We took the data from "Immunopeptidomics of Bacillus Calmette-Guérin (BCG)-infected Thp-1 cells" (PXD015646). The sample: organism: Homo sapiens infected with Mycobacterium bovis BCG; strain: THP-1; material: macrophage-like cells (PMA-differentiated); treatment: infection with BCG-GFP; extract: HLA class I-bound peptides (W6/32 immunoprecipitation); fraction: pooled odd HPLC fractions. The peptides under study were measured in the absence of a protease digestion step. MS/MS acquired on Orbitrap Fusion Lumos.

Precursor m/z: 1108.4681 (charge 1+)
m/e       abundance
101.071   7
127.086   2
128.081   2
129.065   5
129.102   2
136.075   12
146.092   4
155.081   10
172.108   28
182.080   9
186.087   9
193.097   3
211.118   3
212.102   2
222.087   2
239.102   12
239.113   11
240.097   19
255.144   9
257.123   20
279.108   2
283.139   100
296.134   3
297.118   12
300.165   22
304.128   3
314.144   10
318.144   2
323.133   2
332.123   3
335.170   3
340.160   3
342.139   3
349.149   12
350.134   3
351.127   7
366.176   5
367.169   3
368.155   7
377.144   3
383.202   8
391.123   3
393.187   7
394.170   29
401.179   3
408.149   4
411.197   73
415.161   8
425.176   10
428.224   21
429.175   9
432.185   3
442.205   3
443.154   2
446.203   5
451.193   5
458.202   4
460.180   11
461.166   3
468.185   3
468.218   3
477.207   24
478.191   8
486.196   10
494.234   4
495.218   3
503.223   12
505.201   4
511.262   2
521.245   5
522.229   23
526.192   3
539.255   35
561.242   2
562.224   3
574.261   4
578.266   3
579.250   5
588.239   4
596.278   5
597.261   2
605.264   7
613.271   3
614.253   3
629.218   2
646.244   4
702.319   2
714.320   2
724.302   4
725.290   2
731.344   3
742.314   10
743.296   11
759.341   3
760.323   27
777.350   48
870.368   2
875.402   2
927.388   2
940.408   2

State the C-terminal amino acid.
Tyrosine, Y.

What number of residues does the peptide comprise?
It contains 10 residues.

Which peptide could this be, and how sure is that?
- (-17.03)-QGYPGQQQGY 99%

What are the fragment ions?
777.35 y7 | 760.32 y7-NH3 | 477.21 y4-H2O | 239.10 y2 | 136.08 immonium Y | 349.15 y3-H2O | 486.20 b5 | 742.31 b7 | 429.18 b4 | 182.08 y1 | 101.07 immonium Q | 724.30 b7-H2O | 458.20 a5 | 304.13 a3 | 614.25 b6 | 495.22 y4 | 468.19 b5-H2O | 401.18 a4 | 332.12 b3 | 725.29 b7-NH3 | 940.41 y8 | 927.39 b9 | 714.32 a7 | 870.37 b8

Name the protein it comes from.
Protein SSXT (SS18, Q15532, Homo sapiens), residues 356 to 365.